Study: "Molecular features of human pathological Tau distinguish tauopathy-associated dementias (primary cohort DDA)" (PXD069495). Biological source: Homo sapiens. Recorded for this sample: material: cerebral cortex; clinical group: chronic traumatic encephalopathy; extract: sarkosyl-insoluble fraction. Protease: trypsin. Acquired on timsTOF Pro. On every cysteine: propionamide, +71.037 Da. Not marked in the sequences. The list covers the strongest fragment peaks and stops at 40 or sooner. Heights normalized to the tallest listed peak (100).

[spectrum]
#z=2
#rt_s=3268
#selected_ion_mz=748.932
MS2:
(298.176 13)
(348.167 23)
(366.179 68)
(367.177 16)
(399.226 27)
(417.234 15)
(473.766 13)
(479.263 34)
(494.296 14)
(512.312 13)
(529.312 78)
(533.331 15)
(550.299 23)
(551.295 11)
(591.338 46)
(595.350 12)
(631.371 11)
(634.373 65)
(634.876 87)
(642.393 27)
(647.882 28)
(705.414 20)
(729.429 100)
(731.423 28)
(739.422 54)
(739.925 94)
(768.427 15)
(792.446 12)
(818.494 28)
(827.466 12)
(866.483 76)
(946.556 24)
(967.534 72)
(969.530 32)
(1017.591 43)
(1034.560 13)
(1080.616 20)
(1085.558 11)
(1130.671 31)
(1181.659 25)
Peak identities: 529.312 [y5], 642.393 [y6 +L], 729.429 [y7 +S], 866.483 [y8 +H], 967.534 [y9 +T], 1080.616 [y10 +L], 1181.659 [y11 +T], 591.338 [y11 2+], 647.882 [y12 2+ +L], 417.234 [b4], 631.371 [b6 +LT], 768.427 [b7 +H], 298.176 [b3-H2O], 399.226 [b4-H2O], 512.312 [b5-H2O], 739.925 [precursor-H2O 2+]
Plausible peptides:
- TTLTLTHSLPGISR (99%)
Formula: C65H113N19O21; Share of listed intensity explained: 49%; Bond coverage: 8 of 13; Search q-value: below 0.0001; Protein match: Dedicator of cytokinesis protein 3 (DOCK3, Q8IZD9); Residues: 1479-1492; Stretches of unproven order: P10-R14